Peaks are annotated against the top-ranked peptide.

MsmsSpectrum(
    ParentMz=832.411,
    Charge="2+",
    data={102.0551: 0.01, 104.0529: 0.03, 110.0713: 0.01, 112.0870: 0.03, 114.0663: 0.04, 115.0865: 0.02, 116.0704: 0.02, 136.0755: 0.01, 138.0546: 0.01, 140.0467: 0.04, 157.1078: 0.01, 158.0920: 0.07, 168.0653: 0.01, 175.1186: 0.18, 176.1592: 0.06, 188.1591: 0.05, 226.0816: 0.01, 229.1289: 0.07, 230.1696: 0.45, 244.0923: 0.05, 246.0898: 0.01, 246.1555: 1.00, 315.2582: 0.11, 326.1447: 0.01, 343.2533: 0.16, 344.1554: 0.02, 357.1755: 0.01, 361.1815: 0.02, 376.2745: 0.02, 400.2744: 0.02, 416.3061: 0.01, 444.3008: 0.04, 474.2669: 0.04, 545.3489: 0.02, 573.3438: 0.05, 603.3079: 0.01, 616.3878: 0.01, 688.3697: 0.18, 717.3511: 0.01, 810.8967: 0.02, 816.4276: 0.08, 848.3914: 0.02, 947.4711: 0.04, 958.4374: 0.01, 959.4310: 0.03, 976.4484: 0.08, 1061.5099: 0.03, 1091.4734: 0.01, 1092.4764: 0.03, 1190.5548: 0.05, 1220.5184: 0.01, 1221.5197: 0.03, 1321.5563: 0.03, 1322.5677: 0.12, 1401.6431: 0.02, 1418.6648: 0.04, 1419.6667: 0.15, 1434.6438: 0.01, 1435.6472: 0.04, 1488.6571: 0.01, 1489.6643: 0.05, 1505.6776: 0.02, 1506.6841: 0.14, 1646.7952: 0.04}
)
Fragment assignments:
- y1 +R, 175.1186
- y2 +A, 246.1555
- y3 +D, 361.1815
- y4 +L, 474.2669
- y5 +E, 603.3079
- y6 +N, 717.3511
- y7 +M, 848.3914
- y8 +Q, 976.4484
- y9 +D, 1091.4734
- y10 +E, 1220.5184
- y11 +T, 1321.5563
- b1 +[TMT6plex]-L, 343.2533
- b2 +T, 444.3008
- b3 +E, 573.3438
- b4 +D, 688.3697
- b5 +Q, 816.4276
- b6 +M, 947.4711
- b7 +N, 1061.5099
- b8 +E, 1190.5548
- b10 +LD, 1418.6648
- y1-H2O, 157.1078
- y1-NH3, 158.0920
- y2-NH3, 229.1289
- y3-NH3, 344.1554
- y8-H2O, 958.4374
- y8-NH3, 959.4310
- b10-NH3, 1401.6431
- a1, 315.2582
- a2, 416.3061
- a3, 545.3489
- int. DQ, 244.0923
- int. MN, 246.0898
- int. NEL, 357.1755
- imm E, 102.0551
- imm M, 104.0529
- imm R-NH3, 112.0870
- tag ion, 230.1696
Sequences that fit:
#1 [TMT6plex]-LTEDQMNELDAR, probability 99%
Mods: a TMT 6/10/11-plex tag on the N-terminus; Calculated mass: 1662.8086 Da; Intensity explained: 75%; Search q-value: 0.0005; Taxon: Nematostella vectensis; Precursor neutral mass: 1662.807 Da; Order not shown by the fragments: none

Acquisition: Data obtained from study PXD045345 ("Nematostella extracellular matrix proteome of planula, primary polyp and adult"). The sample derives from Nematostella vectensis. Experimental condition: material: decellularized mesoglea (extracellular matrix). Protein cleavage by trypsin. Instrument | Q Exactive.